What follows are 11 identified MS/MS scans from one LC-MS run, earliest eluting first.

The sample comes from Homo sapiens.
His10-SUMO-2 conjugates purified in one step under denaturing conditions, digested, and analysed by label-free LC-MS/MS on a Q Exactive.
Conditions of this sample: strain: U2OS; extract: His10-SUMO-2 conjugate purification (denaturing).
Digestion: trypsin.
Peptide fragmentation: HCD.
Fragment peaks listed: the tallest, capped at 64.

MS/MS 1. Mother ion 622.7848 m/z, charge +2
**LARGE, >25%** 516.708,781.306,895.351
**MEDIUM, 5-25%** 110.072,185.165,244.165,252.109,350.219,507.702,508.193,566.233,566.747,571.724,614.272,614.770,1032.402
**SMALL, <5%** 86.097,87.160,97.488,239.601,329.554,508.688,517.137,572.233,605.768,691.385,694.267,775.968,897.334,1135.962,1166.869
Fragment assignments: 86.097 is Imm-L/I, 110.072 is Imm-H, 185.165 is a2, 252.109 is internal HN, 350.219 is b3, 507.702 is y8-H2O++, 508.193 is y8-NH3++, 516.708 is y8++, 566.233 is y9++, 614.272 is precursor-NH3++, 614.770 is precursor-NH3++ isotope, 694.267 is y5, 781.306 is y6, 895.351 is y7, 1032.402 is y8
Sequences that fit: {"LVHNSQAC[Carbamidomethyl]C[Carbamidomethyl]R": 0.99}
Elemental formula: C48H81N19O16S2 | Neutral mass: 1243.555 Da

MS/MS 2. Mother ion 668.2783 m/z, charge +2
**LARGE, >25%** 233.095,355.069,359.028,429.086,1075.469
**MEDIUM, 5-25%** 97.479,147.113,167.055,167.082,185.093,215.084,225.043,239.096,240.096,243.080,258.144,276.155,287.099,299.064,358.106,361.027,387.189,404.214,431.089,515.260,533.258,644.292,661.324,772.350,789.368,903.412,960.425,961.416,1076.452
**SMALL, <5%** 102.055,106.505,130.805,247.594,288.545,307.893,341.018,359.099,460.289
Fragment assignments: 102.055 is a1, 147.113 is y1, 233.095 is a2, 243.080 is b2-H2O, 258.144 is y2-H2O, 276.155 is y2, 287.099 is internal N[Deamidated]GN, 358.106 is b3-H2O, 387.189 is y3-NH3, 404.214 is y3, 533.258 is y4, 644.292 is y5-NH3, 661.324 is y5, 772.350 is y6-NH3, 789.368 is y6, 903.412 is y7, 960.425 is y8, 1075.469 is y9
Sequences that fit: {"EMN[Deamidated]GNQQEQEK": 0.98}
Elemental formula: C51H82N16O24S | Neutral mass: 1334.542 Da

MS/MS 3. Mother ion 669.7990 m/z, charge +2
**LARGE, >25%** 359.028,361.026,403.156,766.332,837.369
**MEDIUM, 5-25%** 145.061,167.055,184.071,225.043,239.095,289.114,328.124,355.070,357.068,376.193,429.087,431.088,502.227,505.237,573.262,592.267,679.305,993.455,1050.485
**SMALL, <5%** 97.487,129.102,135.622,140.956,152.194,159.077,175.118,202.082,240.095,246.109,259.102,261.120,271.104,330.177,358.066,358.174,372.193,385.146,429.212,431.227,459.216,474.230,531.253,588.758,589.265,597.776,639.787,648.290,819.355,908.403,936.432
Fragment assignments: 145.061 is b1, 159.077 is internal AS, 175.118 is y1, 184.071 is b2-H2O, 202.082 is b2, 246.109 is internal ASS, 259.102 is internal GSGG, 261.120 is a3, 271.104 is b3-H2O, 289.114 is b3, 328.124 is b4-H2O, 376.193 is y3, 385.146 is b5-H2O, 403.156 is b5, 474.230 is a6, 502.227 is b6, 505.237 is y4, 573.262 is b7, 588.758 is y13-H2O++, 589.265 is y13-NH3++, 592.267 is y5, 597.776 is y13++, 679.305 is y6, 766.332 is y7, 819.355 is y8-H2O, 837.369 is y8, 936.432 is y9, 993.455 is y10, 1050.485 is y11
Sequences that fit: {"[Carbamyl]-TGSGGVASSSESNR": 0.99}
Elemental formula: C49H83N19O25 | Neutral mass: 1337.583 Da

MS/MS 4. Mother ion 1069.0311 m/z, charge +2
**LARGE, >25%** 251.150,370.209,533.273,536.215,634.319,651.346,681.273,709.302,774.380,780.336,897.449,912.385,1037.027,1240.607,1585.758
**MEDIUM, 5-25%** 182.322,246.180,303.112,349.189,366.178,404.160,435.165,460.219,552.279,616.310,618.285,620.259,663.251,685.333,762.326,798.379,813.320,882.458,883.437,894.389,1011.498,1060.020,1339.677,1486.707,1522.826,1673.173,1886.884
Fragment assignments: 246.180 is y2, 251.150 is b2, 366.178 is b3, 552.279 is b5, 651.346 is b6, 798.379 is b7, 882.458 is y8, 897.449 is b8, 1011.498 is y9, 1037.027 is precursor-CH4SO++, 1060.020 is precursor-H2O++, 1240.607 is y11, 1339.677 is y12, 1486.707 is y13, 1585.758 is y14, 1886.884 is y17
Sequences that fit: {"LHDSVVM[Oxidation]VTQESDSSFLVK": 0.99}
Elemental formula: C92H149N23O33S | Neutral mass: 2136.048 Da

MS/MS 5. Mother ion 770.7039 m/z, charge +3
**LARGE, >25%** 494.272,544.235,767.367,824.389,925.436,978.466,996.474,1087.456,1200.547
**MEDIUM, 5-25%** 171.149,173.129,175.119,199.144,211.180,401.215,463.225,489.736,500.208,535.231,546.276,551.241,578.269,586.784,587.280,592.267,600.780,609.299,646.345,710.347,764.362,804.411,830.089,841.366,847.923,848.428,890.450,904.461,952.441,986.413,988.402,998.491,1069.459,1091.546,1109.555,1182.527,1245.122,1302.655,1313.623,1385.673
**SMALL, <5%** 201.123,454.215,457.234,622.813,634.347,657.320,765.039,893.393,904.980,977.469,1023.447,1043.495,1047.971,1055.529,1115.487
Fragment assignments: 171.149 is a2, 175.119 is y1, 199.144 is b2, 454.215 is y9-H2O++, 463.225 is y9++, 489.736 is y10-H2O++, 494.272 is y4, 535.231 is b9-H2O++, 544.235 is b9++, 546.276 is y11-H2O++, 592.267 is y5-NH3, 600.780 is b10++, 609.299 is y5, 657.320 is b11++, 710.347 is y6, 764.362 is precursor-H2O+++, 767.367 is y7, 824.389 is y8, 925.436 is y9, 978.466 is y10-H2O, 986.413 is b8, 996.474 is y10, 1069.459 is b9-H2O, 1087.456 is b9, 1091.546 is y11-H2O, 1109.555 is y11, 1182.527 is b10-H2O, 1200.547 is b10, 1313.623 is b11
Sequences that fit: {"VVC[Carbamidomethyl]FNHDNTLLATGGTDGYVR as its M+1 isotope": 0.90}
Elemental formula: C99H153N29O33S | Neutral mass: 2309.090 Da (M+1 peak)

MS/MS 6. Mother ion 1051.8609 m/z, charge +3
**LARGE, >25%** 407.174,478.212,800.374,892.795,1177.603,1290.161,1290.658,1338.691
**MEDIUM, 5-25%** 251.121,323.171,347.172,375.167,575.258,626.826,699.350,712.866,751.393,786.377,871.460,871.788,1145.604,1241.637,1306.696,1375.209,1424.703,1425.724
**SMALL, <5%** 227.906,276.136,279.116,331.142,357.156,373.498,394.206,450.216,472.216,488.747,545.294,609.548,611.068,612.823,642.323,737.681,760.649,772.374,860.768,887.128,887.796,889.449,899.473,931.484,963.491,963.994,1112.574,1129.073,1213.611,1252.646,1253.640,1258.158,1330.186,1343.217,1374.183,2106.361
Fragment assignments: 251.121 is a2, 276.136 is internal FQ, 279.116 is b2, 323.171 is internal APPG, 347.172 is internal FQA, 375.167 is internal YPGG, 394.206 is internal QAPP, 407.174 is b3, 450.216 is a4, 478.212 is b4, 575.258 is b5, 626.826 is y14-H2O++, 642.323 is y6, 699.350 is y7, 712.866 is y16++, 772.374 is a8, 786.377 is y8, 800.374 is b8, 899.473 is y9, 963.491 is y20++, 963.994 is y20++ isotope, 1112.574 is y12, 1129.073 is y23++, 1145.604 is y24-CH4SO++, 1177.603 is y24++, 1213.611 is y13, 1241.637 is y26++, 1252.646 is y14-H2O, 1253.640 is y14-NH3, 1258.158 is y27-CH4SO++, 1290.161 is y27++, 1290.658 is y27++ isotope, 1330.186 is y28-NH3++, 1338.691 is y28++, 1374.183 is y29++, 1424.703 is y16
Sequences that fit: {"MFQAPPGAPPPHPQLYPGGTGGVLSGPPM[Oxidation]GPK": 0.90}
Elemental formula: C144H217N37O39S2 | Neutral mass: 3152.561 Da

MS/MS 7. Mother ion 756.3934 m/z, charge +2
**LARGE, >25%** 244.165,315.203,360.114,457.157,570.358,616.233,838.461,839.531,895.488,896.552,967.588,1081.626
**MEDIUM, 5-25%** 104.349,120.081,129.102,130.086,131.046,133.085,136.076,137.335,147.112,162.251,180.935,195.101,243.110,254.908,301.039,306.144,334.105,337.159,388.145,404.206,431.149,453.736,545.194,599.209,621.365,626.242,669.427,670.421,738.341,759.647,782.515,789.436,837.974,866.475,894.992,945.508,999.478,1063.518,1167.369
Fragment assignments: 129.102 is y1-H2O, 130.086 is y1-NH3, 131.046 is b1, 147.112 is y1, 243.110 is internal GAN, 244.165 is y2, 315.203 is y3, 360.114 is b4, 431.149 is b5, 545.194 is b6, 570.358 is y6, 599.209 is b7-NH3, 616.233 is b7, 669.427 is y7, 782.515 is y8, 839.531 is y9, 896.552 is y10, 967.588 is y11, 1081.626 is y12
Sequences that fit: {"[Carbamyl]-SGDGANAGGLVAAIAPK": 0.99}
Elemental formula: C63H106N20O23 | Neutral mass: 1510.772 Da

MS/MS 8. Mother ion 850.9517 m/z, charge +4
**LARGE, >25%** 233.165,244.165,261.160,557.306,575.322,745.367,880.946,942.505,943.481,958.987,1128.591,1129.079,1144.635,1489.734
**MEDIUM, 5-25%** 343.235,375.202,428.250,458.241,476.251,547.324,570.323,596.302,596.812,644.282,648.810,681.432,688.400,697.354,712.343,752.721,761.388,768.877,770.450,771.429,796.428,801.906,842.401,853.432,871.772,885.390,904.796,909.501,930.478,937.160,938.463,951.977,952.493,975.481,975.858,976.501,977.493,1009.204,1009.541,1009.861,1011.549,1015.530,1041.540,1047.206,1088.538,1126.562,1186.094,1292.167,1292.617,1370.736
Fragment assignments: 233.165 is a2, 244.165 is y2, 261.160 is b2, 343.235 is y3, 375.202 is b3, 428.250 is internal NTVI, 458.241 is b4-H2O, 476.251 is b4, 547.324 is a5, 557.306 is b5-H2O, 575.322 is b5, 681.432 is y7, 688.400 is b6, 745.367 is y14++, 752.721 is y22+++, 770.450 is b7-NH3, 801.906 is y15++, 871.772 is y25+++, 880.946 is y17++, 904.796 is y26+++, 930.478 is y18++, 942.505 is y27+++, 958.987 is y19++, 1009.204 is y29+++, 1009.541 is y29+++ isotope, 1011.549 is y10, 1015.530 is y20++, 1047.206 is y30+++, 1126.562 is y11, 1128.591 is y22++, 1129.079 is b21-NH3++, 1144.635 is b10, 1186.094 is y23++, 1370.736 is b12, 1489.734 is y14
Sequences that fit: {"LFNTVIVNKDPELGVGTLPEHDSQDAGPIVPK as its M+1 isotope": 0.90}
Elemental formula: C152H243N39O49 | Neutral mass: 3399.778 Da (M+1 peak)

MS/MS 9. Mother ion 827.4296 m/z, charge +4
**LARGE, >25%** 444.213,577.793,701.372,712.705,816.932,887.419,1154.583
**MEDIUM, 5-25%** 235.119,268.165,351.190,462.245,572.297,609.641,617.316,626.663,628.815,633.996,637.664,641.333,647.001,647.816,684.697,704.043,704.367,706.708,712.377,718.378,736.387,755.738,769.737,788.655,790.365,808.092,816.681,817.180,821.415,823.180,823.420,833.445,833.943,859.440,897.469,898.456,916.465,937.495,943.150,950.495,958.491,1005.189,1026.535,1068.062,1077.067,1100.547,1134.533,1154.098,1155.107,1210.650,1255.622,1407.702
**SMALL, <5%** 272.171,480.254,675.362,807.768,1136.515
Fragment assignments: 235.119 is y5+++, 268.165 is internal PGL, 272.171 is y2, 444.213 is y7++, 462.245 is b4-H2O, 480.254 is b4, 572.297 is y4, 577.793 is y10++, 617.316 is b5, 633.996 is y17+++, 647.001 is b18+++, 647.816 is b12++, 684.697 is b19+++, 704.367 is b13++, 718.378 is b20+++, 736.387 is y20+++, 769.737 is b22+++, 790.365 is y6, 821.415 is b15++, 823.180 is precursor-NH3++++, 833.445 is y15++, 833.943 is y15++ isotope, 887.419 is y7, 897.469 is y25+++, 943.150 is y26+++, 950.495 is y17++, 1005.189 is y28+++, 1026.535 is b19++, 1068.062 is b20-H2O++, 1077.067 is b20++, 1100.547 is b10, 1154.098 is b22++, 1154.583 is y10, 1210.650 is b23++, 1255.622 is y11, 1407.702 is b13
Sequences that fit: {"[Carbamyl]-LHSVHPASLDGHLPHPSLITPGLPSMHYPR": 0.99}
Elemental formula: C149H228N44O40S | Neutral mass: 3305.689 Da

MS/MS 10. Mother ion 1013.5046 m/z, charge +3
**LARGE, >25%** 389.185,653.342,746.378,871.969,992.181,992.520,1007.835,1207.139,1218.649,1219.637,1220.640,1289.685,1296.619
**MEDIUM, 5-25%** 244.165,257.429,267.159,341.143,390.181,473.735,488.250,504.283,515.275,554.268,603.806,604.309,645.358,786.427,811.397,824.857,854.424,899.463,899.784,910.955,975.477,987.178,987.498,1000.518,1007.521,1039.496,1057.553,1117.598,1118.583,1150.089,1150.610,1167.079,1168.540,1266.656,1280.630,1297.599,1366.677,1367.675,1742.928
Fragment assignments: 244.165 is y2, 341.143 is internal PEN, 504.283 is y4, 645.358 is y11++, 871.969 is y15++, 899.463 is y22+++, 992.181 is precursor-CH4SO+++, 992.520 is precursor-CH4SO+++ isotope, 1000.518 is y17++, 1007.521 is precursor-H2O+++, 1007.835 is precursor-NH3+++, 1039.496 is b8, 1117.598 is y9, 1150.089 is y19++, 1168.540 is b9, 1218.649 is y10, 1289.685 is y11, 1296.619 is b10, 1742.928 is y15
Sequences that fit: {"NIDHM[Oxidation]LWLEQPENIATC[Carbamidomethyl]IALRPYPK": 0.90}
Elemental formula: C136H212N36O39S2 | Neutral mass: 3037.492 Da

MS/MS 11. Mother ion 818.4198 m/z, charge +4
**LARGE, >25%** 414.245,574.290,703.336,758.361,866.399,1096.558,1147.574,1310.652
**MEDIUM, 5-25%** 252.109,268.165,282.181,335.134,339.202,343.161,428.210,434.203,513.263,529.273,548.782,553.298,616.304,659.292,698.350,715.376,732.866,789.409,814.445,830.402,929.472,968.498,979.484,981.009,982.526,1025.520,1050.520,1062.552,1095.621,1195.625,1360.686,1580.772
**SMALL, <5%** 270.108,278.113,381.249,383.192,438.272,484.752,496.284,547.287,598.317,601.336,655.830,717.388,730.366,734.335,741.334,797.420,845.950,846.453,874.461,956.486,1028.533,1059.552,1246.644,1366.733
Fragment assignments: 252.109 is b2, 268.165 is internal PLG, 270.108 is internal DPG, 278.113 is internal YN, 282.181 is internal PAL, 335.134 is internal GYN, 339.202 is internal PLGA, 343.161 is internal GAVD, 381.249 is internal PGLL, 383.192 is internal AVDP, 414.245 is y4, 428.210 is b7++, 434.203 is internal GYNV, 438.272 is internal PLGAV, 484.752 is b8++, 513.263 is b9++, 529.273 is y5, 548.782 is b10++, 553.298 is internal PLGAVD, 574.290 is y11++, 598.317 is b11++, 601.336 is internal PGLLGY, 616.304 is y6, 655.830 is b12++, 659.292 is b5, 703.336 is y7, 730.366 is a6, 732.866 is b14++, 741.334 is b6-NH3, 758.361 is b6, 789.409 is b15++, 845.950 is b16++, 846.453 is b16++ isotope, 866.399 is y8, 874.461 is b17++, 968.498 is b8, 979.484 is y9, 981.009 is y19++, 1025.520 is b9, 1050.520 is y10, 1062.552 is b20++, 1096.558 is b10, 1147.574 is y11, 1195.625 is b11, 1246.644 is y12, 1310.652 is b12, 1360.686 is y13, 1580.772 is y15
Sequences that fit: {"NHPFYVPLGAVDPGLLGYNVPALYSSDPAAR": 0.99}
Elemental formula: C152H224N38O43 | Neutral mass: 3269.650 Da